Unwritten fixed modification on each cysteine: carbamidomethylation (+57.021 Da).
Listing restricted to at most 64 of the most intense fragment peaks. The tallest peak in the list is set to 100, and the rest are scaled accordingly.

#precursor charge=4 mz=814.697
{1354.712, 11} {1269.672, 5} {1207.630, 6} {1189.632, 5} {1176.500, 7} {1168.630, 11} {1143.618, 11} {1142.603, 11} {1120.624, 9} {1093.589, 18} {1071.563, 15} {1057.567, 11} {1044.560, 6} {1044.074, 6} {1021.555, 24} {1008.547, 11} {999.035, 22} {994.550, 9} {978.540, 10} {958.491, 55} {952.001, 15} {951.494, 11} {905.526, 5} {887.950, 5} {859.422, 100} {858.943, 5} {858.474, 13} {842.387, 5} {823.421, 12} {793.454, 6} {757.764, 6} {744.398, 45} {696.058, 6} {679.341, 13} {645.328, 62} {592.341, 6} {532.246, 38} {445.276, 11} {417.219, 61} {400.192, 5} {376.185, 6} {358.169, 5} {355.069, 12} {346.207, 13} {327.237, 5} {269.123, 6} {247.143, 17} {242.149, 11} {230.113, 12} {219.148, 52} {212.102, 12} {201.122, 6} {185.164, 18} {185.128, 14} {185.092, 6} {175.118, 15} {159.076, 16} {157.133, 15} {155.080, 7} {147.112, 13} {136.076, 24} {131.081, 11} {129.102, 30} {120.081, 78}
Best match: FVEVGRVAYVSFGPHAGKLVAIVDVIDQNR [99%]
Mods: none
Elemental formula: C149H235N41O41
Monoisotopic mass: 3254.7564 Da
Bond coverage: 19 of 29
Protein: Large ribosomal subunit protein eL14 (RPL14, P50914)
Protein positions: 6-35
Species: Homo sapiens
Peaks accounted for:
immonium F	120.081
immonium Y	136.076
int(GP)	155.080
int(AI-28)	157.133
y1	175.118
int(AI)	185.128
a2	219.148
b2	247.143
b3	376.185
y3-17	400.192
y3	417.219
y4	532.246
y5	645.328
y6	744.398
b15^2	823.421
y7-17	842.387
b8	858.474
b16^2	858.943
y7	859.422
b18^2	951.494
b18^2 M+1	952.001
y8	958.491
b19-18^2	999.035
b9	1021.555
b20^2	1057.567
y9	1071.563
b10	1120.624
y10	1142.603
b11-18	1189.632
b11	1207.630
b12	1354.712

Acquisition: Sample from Homo sapiens. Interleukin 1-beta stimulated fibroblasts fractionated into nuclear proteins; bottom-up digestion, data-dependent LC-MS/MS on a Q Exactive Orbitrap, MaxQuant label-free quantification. Recorded for this sample: material: fibroblast cells; treatment: interleukin 1-beta; extract: nuclear protein fraction; method: data-dependent LC-MS/MS, Q Exactive, label-free. Digest: trypsin. The experiment used HCD for fragmentation.